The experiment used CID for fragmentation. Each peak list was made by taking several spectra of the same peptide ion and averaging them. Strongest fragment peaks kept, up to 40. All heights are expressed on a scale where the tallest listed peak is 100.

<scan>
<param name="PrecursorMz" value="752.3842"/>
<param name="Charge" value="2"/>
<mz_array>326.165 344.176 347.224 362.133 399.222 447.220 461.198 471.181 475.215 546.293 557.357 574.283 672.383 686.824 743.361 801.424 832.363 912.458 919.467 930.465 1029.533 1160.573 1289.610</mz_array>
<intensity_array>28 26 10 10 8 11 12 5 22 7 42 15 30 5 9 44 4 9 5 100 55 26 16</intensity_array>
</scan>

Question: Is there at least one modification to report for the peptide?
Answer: No, none to report.

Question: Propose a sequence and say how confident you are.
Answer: ITEMVEEDPLTVK [99%]

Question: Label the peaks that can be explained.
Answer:
326.17,b3-H2O
344.18,b3
347.22,y3
362.13,TEM internal
447.22,a4
461.20,TEMV internal
475.22,b4
546.29,a5
557.36,y5
574.28,b5
672.38,y6
686.82,y12-H2O 2+
743.36,precursor-H2O 2+
801.42,y7
832.36,b7
912.46,y8-H2O
930.47,y8
1029.53,y9
1160.57,y10
1289.61,y11

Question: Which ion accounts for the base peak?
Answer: The peak at m/z 930.465 belongs to y8, i.e. the last 8 residues (EEDPLTVK), charge 1+.

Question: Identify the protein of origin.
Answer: Lon protease homolog, mitochondrial (LON2, P93648), residues 193 to 205.

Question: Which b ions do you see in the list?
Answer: b3, b4, b5 and b7.

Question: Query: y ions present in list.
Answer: y3, y5, y6, y7, y8, y9, y10 and y11.